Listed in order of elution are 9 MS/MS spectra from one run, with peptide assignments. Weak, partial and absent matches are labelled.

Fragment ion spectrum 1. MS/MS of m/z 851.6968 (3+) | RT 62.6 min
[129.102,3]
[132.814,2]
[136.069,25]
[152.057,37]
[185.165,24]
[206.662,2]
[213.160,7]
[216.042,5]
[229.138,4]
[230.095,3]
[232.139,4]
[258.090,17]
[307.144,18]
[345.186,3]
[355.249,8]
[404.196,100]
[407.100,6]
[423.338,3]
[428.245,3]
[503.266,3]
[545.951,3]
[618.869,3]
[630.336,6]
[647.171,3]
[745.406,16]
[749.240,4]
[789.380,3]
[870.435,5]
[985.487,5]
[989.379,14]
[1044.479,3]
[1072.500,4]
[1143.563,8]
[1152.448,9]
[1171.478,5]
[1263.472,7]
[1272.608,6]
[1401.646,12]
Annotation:
404.196	y3
185.165	a2
307.144	y2
258.090	int PC(cam)
989.379	y7
1401.646	b13
1152.448	y8
1143.563	b11
1263.472	y9-H2O
213.160	b2
1272.608	b12
630.336	b5
407.100	int YY(ph)
985.487	b9
216.042	imm Y(ph)
503.266	y4
230.095	int PC(cam)-CO
129.102	y1-H2O
Candidates, best first:
1. VLC(cam)TRPSGNSAEEYY(ph)ENVPC(cam)K 0.95
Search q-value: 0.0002

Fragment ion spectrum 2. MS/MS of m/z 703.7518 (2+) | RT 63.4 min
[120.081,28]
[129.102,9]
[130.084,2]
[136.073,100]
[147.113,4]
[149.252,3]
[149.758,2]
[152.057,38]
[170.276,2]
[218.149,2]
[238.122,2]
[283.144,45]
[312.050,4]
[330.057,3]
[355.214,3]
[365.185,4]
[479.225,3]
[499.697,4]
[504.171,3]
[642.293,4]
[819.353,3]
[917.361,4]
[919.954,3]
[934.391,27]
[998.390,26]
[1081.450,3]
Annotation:
136.073	imm Y
283.144	a2
120.081	imm F
998.390	y9-H3PO4
129.102	y1-H2O
147.113	y1
642.293	y5
499.697	y9-H3PO4++
365.185	y3
479.225	y4
218.149	y2
130.084	y1-NH3
Candidates, best first:
1. YFDS(ph)GDYNM(ox)AK 0.99

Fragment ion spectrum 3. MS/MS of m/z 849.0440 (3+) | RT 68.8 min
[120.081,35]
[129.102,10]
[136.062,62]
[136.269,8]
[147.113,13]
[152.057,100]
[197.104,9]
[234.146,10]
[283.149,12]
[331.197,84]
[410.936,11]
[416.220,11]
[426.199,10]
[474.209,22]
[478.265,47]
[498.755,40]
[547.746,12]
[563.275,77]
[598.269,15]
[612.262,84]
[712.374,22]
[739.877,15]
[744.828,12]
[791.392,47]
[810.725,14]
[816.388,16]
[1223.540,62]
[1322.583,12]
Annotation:
331.197	y3
612.262	b11++
563.275	b11-H3PO4++
1223.540	b11
791.392	y7
478.265	y4
498.755	b10-H3PO4++
120.081	imm F
474.209	b9++
712.374	b8-H3PO4
816.388	precursor-H3PO4+++
147.113	y1
547.746	b10++
1322.583	b12
283.149	b3-H3PO4
234.146	y2
129.102	y1-H2O
197.104	b2-NH3
Candidates, best first:
1. RGS(ph)AVATSHFEVGNTC(cam)PSEFPSK 0.50
2. RGSAVATS(ph)HFEVGNTC(cam)PSEFPSK 0.30
3. RGSAVAT(ph)SHFEVGNTC(cam)PSEFPSK 0.20

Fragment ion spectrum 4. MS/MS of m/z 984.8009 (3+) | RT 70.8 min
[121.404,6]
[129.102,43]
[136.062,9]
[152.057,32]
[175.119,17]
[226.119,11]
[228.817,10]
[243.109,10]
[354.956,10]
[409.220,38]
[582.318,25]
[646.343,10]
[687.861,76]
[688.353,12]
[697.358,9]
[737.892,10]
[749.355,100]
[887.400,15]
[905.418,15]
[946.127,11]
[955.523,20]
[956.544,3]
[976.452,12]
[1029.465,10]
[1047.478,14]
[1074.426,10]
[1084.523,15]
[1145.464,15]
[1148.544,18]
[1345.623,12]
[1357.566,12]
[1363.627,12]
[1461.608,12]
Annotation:
749.355	y6
687.861	b13-H2O++
409.220	y3
582.318	b11++
955.523	b9
1148.544	y11-H3PO4
175.119	y1
1145.464	y10
905.418	y8-H3PO4
1047.478	y10-H3PO4
688.353	b13-NH3++
976.452	y9-H3PO4
1461.608	y13
1363.627	y13-H3PO4
226.119	b2-NH3
737.892	b14-NH3++
243.109	int NQ
646.343	b12++
1074.426	y9
Candidates, best first:
1. KNQTALDALHAQTVSQTAASS(ph)PQDAYR 0.80
2. KNQTALDALHAQTVSQTAAS(ph)SPQDAYR 0.05

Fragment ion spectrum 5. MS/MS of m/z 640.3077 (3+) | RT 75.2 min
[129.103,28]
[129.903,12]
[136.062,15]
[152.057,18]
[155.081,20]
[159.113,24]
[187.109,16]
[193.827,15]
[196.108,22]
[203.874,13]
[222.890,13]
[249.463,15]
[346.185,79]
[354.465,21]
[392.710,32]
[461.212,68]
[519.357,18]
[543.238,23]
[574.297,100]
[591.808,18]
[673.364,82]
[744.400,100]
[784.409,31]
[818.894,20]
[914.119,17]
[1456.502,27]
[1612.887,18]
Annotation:
574.297	y5
744.400	y7
673.364	y6
346.185	y3
461.212	y4
159.113	a2
187.109	b2
Candidates, best first:
1. SVGDNSSDLSNVAVIDGNR 0.90
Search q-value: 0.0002

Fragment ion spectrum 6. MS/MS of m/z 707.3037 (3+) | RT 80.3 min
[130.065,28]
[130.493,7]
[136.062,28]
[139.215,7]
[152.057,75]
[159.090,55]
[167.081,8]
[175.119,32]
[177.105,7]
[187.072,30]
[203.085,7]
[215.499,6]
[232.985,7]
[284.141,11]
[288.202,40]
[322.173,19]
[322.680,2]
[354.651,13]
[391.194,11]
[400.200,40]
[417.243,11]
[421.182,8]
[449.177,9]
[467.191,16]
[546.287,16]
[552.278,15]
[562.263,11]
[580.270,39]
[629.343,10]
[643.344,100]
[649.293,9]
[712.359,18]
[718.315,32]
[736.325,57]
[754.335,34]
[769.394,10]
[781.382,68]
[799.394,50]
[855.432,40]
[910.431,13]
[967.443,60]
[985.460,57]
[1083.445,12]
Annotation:
643.344	y5
985.460	y9-H3PO4
736.325	b7-H2O
159.090	imm W
799.394	y7-H3PO4
400.200	y7-H3PO4++
288.202	y2
580.270	b5
754.335	b7
175.119	y1
187.072	int GE
322.173	y5++
712.359	y6-H3PO4
467.191	b4
546.287	y4
552.278	a5
1083.445	y9
562.263	b5-H2O
417.243	y3
284.141	int PW
649.293	b6-H2O
449.177	b4-H2O
Candidates, best first:
1. EAEHLSSPWGESS(ph)PEELR 0.95

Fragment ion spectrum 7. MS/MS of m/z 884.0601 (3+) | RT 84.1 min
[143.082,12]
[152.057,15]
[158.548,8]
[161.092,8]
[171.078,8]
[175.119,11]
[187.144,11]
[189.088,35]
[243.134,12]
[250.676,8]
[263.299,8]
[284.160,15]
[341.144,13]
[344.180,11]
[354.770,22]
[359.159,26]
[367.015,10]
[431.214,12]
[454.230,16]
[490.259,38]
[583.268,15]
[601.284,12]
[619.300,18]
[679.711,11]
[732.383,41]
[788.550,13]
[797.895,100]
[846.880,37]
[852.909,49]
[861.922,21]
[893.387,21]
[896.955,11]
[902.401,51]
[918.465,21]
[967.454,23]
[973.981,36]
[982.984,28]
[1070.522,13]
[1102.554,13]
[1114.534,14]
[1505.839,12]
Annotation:
902.401	b16++
732.383	b7
490.259	b5
846.880	y15-H3PO4++
189.088	b2
359.159	b4-H2O
967.454	b18-H3PO4++
893.387	b16-H2O++
619.300	b6
1114.534	y10-H3PO4
431.214	int STLE
601.284	b6-H2O
175.119	y1
161.092	a2
171.078	b2-H2O
Candidates, best first:
1. STSTLEIQPSRAS(ph)PTS(ph)DIESVER 0.50
2. STSTLEIQPSRAS(ph)PT(ph)SDIESVER 0.30

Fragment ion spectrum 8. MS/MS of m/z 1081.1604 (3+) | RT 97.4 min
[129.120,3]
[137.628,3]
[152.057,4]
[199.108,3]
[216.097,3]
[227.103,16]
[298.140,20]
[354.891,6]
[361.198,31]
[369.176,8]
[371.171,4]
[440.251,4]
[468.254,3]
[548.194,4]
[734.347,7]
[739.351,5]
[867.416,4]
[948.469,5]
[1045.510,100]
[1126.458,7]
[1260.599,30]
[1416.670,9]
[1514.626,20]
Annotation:
1045.510	y10
361.198	y2
1260.599	y12
1514.626	b14
298.140	int PEA
227.103	int PE
1416.670	b14-H3PO4
369.176	int PEAA
1126.458	b11-H2O
734.347	b8-H3PO4
948.469	y9
199.108	b2
216.097	int NT
Candidates, best first:
1. TPQPGS(ph)PSPNTPC(cam)LPEAAVSQPGSAVASDWR 0.30
2. TPQPGSPS(ph)PNTPC(cam)LPEAAVSQPGSAVASDWR 0.25

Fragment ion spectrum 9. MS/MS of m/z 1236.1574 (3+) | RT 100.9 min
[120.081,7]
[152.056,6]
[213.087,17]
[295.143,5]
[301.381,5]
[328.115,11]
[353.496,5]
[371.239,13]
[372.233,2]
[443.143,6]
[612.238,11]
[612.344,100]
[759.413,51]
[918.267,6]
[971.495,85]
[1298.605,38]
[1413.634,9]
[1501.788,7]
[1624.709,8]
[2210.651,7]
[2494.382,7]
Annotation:
612.344	y6
971.495	y9
759.413	y7
1298.605	y12
213.087	int DP
371.239	y3
328.115	int DDP
1413.634	y13
120.081	imm F
443.143	int DDPD
295.143	b2
Candidates, best first:
1. FFNSSGSSDASIGDPS(ph)QSDDPDDPDDPDFPGSPVR 0.10
2. FFNS(ph)SGSSDASIGDPSQSDDPDDPDDPDFPGSPVR 0.10
3. FFNSS(ph)GSSDASIGDPSQSDDPDDPDDPDFPGSPVR 0.10
4. FFNSSGSSDAS(ph)IGDPSQSDDPDDPDDPDFPGSPVR 0.10

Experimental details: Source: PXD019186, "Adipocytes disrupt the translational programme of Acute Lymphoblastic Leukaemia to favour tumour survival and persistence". The sample under study is from Homo sapiens. Sample conditions: strain: Nalm-6; material: leukaemia cells isolated from co-culture; health: acute lymphoblastic leukaemia; medium: RPMI 1640 with 10% FBS; extract: phosphopeptides (TiO2 enrichment). The sample was digested using trypsin. Mass spectrometer: Q Exactive.